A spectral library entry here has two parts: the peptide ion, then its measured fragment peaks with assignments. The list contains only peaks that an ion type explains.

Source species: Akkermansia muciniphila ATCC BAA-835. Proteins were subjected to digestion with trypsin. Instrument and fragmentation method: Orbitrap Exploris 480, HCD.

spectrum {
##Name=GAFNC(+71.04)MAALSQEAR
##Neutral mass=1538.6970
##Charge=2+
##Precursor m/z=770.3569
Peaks
101.071(195) <a2>
120.081(544) <Imm-F>
175.119(110) <y1>
246.156(132) <y2>
261.102(48) <NC(+71.04)-CO internal>
262.119(168) <FN internal>
276.134(91) <b3>
289.097(102) <NC(+71.04) internal>
375.199(69) <y3>
377.129(37) <C(+71.04)MA internal>
390.174(57) <b4>
420.136(42) <NC(+71.04)M internal>
436.163(78) <FNC(+71.04) internal>
491.171(29) <NC(+71.04)MA internal>
503.257(111) <y4>
547.195(40) <b5-NH3>
564.224(79) <b5>
590.290(571) <y5>
703.374(430) <y6>
774.411(712) <y7>
845.448(1000) <y8>
976.489(686) <y9>
1150.535(387) <y10>
1247.552(37) <y11-NH3>
1264.568(157) <y11>
}
Assignment confidence: good

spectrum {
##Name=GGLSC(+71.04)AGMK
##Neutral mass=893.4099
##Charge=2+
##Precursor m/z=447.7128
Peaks
104.053(19) <Imm-M>
115.050(60) <b2>
129.102(129) <y1-H2O>
130.086(47) <y1-NH3>
143.118(74) <GL-CO internal>
147.113(102) <y1>
161.074(20) <GM-CO internal>
171.113(19) <GL internal>
173.129(30) <LS-CO internal>
183.113(14) <LS-H2O internal>
189.069(14) <GM internal>
200.138(18) <a3>
201.123(37) <LS internal>
228.134(63) <b3>
234.092(16) <SC(+71.04)-CO internal>
262.087(24) <SC(+71.04) internal>
278.154(42) <y2>
297.156(13) <b4-H2O>
303.113(28) <C(+71.04)AG internal>
315.166(21) <b4>
334.147(24) <y6(2+)>
335.175(116) <y3>
390.143(43) <SC(+71.04)AG internal>
390.690(39) <y7(2+)>
406.212(155) <y4>
410.197(46) <y8-H2O(2+)>
438.704(18) <p-H2O(2+)>
580.258(262) <y5>
649.278(36) <y6-H2O>
667.290(1000) <y6>
780.373(74) <y7>
}
Assignment confidence: good

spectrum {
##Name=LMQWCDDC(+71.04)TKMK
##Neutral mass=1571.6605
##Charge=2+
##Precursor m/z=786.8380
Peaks
101.071(459) <Imm-Q>
104.053(105) <Imm-M>
129.102(748) <y1-H2O>
130.086(71) <y1-NH3>
147.113(159) <y1>
159.091(104) <Imm-W>
217.137(554) <a2>
245.132(215) <b2>
260.107(176) <MQ internal>
278.152(187) <y2>
373.191(344) <b3>
406.250(106) <y3>
507.299(76) <y4>
600.745(89) <y9(2+)>
655.770(510) <y10-H2O(2+)>
656.264(750) <y10-NH3(2+)>
664.775(173) <y10(2+)>
681.342(219) <y5>
730.296(205) <y11(2+)>
796.371(197) <y6>
911.397(231) <y7>
1014.406(770) <y8>
1200.485(1000) <y9>
1310.525(72) <y10-H2O>
1311.515(283) <y10-NH3>
1328.544(260) <y10>
}
Assignment confidence: good